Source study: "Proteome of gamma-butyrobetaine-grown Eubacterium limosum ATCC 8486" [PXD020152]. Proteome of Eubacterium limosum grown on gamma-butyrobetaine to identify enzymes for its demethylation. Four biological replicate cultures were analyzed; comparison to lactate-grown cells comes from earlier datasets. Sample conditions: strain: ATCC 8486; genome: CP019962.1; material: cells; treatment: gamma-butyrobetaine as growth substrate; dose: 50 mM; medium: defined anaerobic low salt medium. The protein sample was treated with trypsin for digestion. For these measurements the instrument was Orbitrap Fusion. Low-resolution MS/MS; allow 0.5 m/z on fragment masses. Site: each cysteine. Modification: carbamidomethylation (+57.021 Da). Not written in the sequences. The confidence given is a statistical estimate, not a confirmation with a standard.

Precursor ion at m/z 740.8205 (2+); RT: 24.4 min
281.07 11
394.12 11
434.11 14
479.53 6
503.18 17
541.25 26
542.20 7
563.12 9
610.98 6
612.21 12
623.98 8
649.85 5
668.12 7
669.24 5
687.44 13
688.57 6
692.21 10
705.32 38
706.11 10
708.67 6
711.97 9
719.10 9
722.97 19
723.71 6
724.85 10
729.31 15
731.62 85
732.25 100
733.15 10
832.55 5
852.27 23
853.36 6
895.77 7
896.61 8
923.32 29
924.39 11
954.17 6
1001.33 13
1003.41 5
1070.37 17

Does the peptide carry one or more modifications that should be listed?
None.

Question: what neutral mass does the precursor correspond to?
Subtract 1.00728 from the m/z and multiply the result by 2: 1479.626 Da.

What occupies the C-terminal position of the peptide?
R = arginine.

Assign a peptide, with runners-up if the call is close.
#1 QPGQFACEECVR (very high, 99%)

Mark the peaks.
434.11 [y3+ +CVR], 563.12 [y4+ +E], 692.21 [y5+ +E], 852.27 [y6+ +C], 923.32 [y7+ +A], 1070.37 [y8+ +F], 394.12 [b4-NH3+], 541.25 [b5-NH3+], 612.21 [b6-NH3+], 731.62 [precursor-H2O++], 542.20 [b5-NH3+ M+1], 853.36 [y6+ M+1], 924.39 [y7+ M+1]

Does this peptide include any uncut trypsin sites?
Count: 0.

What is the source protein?
Phosphate propanoyltransferase (PTZ04_17065, A0ABT5USW4), residues 64 to 75 (not unique: other genes encoding it, 1).

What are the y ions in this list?
y3, y4, y5, y6, y7 and y8.

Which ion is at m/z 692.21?
You are looking at y5+ at m/z 692.21, which corresponds to the last 5 residues (EECVR), charge 1+.